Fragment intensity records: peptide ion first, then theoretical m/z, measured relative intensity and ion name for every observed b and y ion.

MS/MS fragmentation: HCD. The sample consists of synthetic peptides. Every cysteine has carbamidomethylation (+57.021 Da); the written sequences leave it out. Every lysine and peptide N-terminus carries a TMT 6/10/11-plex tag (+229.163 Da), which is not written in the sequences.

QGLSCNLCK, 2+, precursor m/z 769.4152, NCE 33
{358.229, 100%} [b1]
{376.276, 59%} [y1]
{415.250, 57%} [b2]
{536.306, 57%} [y2]
{1180.602, 54%} [y8]
{528.334, 42%} [b3]
{1010.496, 42%} [y6]
{889.440, 36%} [b6]
{615.366, 25%} [b4]
{649.390, 23%} [y3]
{923.464, 21%} [y5]
{1002.524, 20%} [b7]
{763.433, 19%} [y4]
{775.397, 17%} [b5]
{1162.555, 15%} [b8]

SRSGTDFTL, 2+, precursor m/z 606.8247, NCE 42
{417.219, 100%} [b6(2+)]
{833.431, 13%} [b6]
{233.150, 9%} [y2]
{132.102, 6%} [y1]
{490.754, 5%} [b7(2+)]
{541.277, 3%} [b8(2+)]
{317.202, 2%} [b1]
{359.706, 2%} [b5(2+)]
{473.303, 1%} [b2]
{718.405, 1%} [b5]

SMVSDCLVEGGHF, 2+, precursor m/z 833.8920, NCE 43
{749.370, 100%} [b5]
{448.243, 74%} [b2]
{909.401, 73%} [b6]
{547.311, 60%} [b3]
{303.145, 57%} [y2]
{317.202, 49%} [b1]
{1022.485, 31%} [b7]
{634.343, 29%} [b4]
{417.188, 13%} [y4]
{360.167, 10%} [y3]
{1121.553, 9%} [b8]
{546.231, 4%} [y5]
{1307.617, 4%} [b10]
{645.299, 3%} [y6]
{1250.596, 3%} [b9]

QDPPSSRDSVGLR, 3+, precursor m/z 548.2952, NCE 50
{473.256, 100%} [b2]
{175.119, 54%} [y1]
{358.229, 38%} [b1]
{531.325, 30%} [y5]
{646.352, 11%} [y6]
{570.308, 9%} [b3]
{585.815, 8%} [y11(2+)]
{345.224, 7%} [y3]
{537.289, 6%} [y10(2+)]
{444.293, 5%} [y4]
{288.203, 2%} [y2]
{445.246, 2%} [y8(2+)]
{997.526, 2%} [b7]
{488.762, 1%} [y9(2+)]
{556.780, 1%} [b8(2+)]
{754.393, 1%} [b5]
{841.425, 1%} [b6]

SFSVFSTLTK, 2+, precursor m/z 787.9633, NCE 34
{650.371, 100%} [b4]
{925.556, 99%} [y6]
{778.487, 96%} [y5]
{551.303, 95%} [b3]
{477.323, 89%} [y2]
{376.276, 87%} [y1]
{317.202, 74%} [b1]
{797.440, 70%} [b5]
{464.271, 58%} [b2]
{691.455, 45%} [y4]
{590.407, 43%} [y3]
{1111.656, 41%} [y8]
{884.472, 35%} [b6]
{1258.724, 29%} [y9]
{985.519, 28%} [b7]
{1024.624, 28%} [y7]
{1098.603, 25%} [b8]
{1199.651, 19%} [b9]

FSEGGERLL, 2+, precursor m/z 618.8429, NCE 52
{377.239, 100%} [b1]
{464.271, 69%} [b2]
{707.356, 49%} [b5]
{593.313, 48%} [b3]
{650.335, 48%} [b4]
{401.287, 33%} [y3]
{644.373, 25%} [y6]
{836.399, 20%} [b6]
{245.186, 19%} [y2]
{132.102, 17%} [y1]
{860.447, 6%} [y8]
{773.415, 4%} [y7]
{496.754, 3%} [b7(2+)]
{530.330, 3%} [y4]
{587.351, 3%} [y5]

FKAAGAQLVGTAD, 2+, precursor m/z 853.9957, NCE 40
{566.848, 100%} [b7(2+)]
{502.818, 26%} [b6(2+)]
{623.390, 23%} [b8(2+)]
{1132.688, 7%} [b7]
{205.082, 6%} [y2]
{1004.629, 6%} [b6]
{672.924, 5%} [b9(2+)]
{734.497, 4%} [b2]
{377.239, 3%} [b1]
{701.435, 3%} [b10(2+)]
{805.534, 3%} [b3]
{933.592, 3%} [b5]
{134.045, 2%} [y1]
{876.571, 2%} [b4]
{1245.772, 2%} [b8]